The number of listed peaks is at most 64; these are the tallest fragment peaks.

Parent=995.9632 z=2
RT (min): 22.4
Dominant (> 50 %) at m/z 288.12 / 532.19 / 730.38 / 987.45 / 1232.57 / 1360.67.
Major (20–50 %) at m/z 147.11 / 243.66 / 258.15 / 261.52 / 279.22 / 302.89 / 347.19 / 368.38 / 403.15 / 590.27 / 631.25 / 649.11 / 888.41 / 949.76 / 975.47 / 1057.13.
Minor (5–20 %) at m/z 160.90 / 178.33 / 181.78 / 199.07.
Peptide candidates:
- (+42.01)-SSAEDVKEQGNLTNEAEK, near certain
Elemental formula: C80H131N23O36
Monoisotopic mass: 1989.9127 Da
Explained intensity: 70%
Ion assignments: 147.11 is y1, 347.19 is y3, 590.27 is y5, 975.47 is y9, 1232.57 is y11, 1360.67 is y12, 730.38 is y13²⁺, 288.12 is b3, 532.19 is b5, 631.25 is b6, 888.41 is b8, 258.15 is y2-H2O, 199.07 is b2-H2O, 987.45 is precursor-NH3²⁺

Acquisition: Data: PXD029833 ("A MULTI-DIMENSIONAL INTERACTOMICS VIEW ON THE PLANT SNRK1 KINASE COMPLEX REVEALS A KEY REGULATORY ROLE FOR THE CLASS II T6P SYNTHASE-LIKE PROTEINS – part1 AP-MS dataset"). Biological source: Arabidopsis thaliana. Enzyme used for proteolysis: trypsin.